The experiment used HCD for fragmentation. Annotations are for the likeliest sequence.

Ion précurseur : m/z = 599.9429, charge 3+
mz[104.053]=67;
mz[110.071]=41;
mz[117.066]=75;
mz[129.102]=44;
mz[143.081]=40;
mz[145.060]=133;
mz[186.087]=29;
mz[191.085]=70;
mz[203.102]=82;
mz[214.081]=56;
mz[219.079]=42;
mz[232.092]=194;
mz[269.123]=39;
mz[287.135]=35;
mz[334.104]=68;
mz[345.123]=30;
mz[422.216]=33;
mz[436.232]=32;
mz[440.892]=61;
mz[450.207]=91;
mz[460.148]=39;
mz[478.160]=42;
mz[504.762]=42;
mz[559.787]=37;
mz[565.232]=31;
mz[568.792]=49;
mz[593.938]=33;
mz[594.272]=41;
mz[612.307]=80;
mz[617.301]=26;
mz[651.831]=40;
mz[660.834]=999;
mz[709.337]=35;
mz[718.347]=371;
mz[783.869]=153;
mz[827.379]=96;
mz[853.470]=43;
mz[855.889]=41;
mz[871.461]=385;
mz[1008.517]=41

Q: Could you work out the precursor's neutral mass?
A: Using (m/z − 1.00728) × 3, the mass is 1796.807 Da.

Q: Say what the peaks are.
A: 203.102 is y2 +PS, 871.461 is y8, 436.232 is y8(2+), 1008.517 is y9 +H, 504.762 is y9(2+), 568.792 is y11(2+) +GA, 612.307 is y12(2+) +S, 660.834 is y13(2+) +P, 718.347 is y14(2+) +D, 783.869 is y15(2+) +M, 827.379 is y16(2+) +S, 855.889 is y17(2+) +G, 145.060 is b2 +SG, 232.092 is b3 +S, 478.160 is b5 +MD, 559.787 is y11-18(2+), 651.831 is y13-18(2+), 709.337 is y14-18(2+), 214.081 is b3-18, 345.123 is b4-18, 460.148 is b5-18, 117.066 is a2, 593.938 is parent-18(3+), 594.272 is parent-17(3+), 191.085 is int SM-28, 219.079 is int SM, 334.104 is int SMD, 450.207 is int PSGAH, 104.053 is imm M, 110.071 is imm H

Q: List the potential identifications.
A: SGSMDPSGAHPSVRQTPS
Confidence in the match: high, 99%

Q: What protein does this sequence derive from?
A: KH domain-containing, RNA-binding, signal transduction-associated protein 1 (KHDRBS1, Q07666), residues 18 to 35.

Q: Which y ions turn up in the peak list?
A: y2, y8, y9, y11, y12, y13, y14, y15, y16 and y17.